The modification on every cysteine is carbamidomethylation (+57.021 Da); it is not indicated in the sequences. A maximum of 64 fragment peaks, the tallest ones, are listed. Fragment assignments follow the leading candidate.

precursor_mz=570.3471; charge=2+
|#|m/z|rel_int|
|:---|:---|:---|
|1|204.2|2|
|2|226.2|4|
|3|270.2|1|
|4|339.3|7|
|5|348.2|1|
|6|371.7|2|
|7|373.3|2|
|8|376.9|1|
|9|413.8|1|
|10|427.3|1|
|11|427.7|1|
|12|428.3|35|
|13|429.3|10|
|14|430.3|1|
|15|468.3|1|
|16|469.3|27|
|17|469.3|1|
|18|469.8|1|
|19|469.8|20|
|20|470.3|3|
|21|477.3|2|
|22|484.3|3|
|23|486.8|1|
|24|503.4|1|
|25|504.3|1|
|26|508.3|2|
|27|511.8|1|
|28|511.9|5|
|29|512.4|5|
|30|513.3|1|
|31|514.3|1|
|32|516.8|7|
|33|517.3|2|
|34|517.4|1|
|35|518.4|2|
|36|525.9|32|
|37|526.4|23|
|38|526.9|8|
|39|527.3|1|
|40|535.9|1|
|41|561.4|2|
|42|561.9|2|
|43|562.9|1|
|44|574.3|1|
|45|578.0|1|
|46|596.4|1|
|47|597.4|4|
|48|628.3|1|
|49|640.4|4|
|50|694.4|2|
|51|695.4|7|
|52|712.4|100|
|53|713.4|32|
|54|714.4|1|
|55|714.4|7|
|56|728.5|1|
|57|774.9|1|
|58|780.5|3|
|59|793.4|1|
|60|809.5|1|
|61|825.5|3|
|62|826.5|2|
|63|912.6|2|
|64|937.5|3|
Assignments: 339.3 is b3-17, 428.3 is y4, 429.3 is y4 isotope, 469.3 is b8^2+, 484.3 is b4, 525.9 is b9^2+ or y9-18^2+, 597.4 is b5, 694.4 is b6-18, 695.4 is b6-17, 712.4 is b6, 713.4 is b6 isotope, 937.5 is b8
Proposed peptide: ARQKLDPKIA - 0.99
Theoretical neutral mass: 1138.6822 Da
Precursor mass error: -2.3 ppm
Cleavages seen: 4 of 9
Residues whose order the peaks leave open: A1-K4, P7-K8, I9-A10

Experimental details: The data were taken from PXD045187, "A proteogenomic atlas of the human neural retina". The analysed material came from Homo sapiens. Sample conditions: material: neural retina; clinical group: healthy (no visual impairment). Enzyme used for proteolysis: chymotrypsin. Source instrument: timsTOF Pro 2. MS2 resolution: low (0.5 m/z tolerance).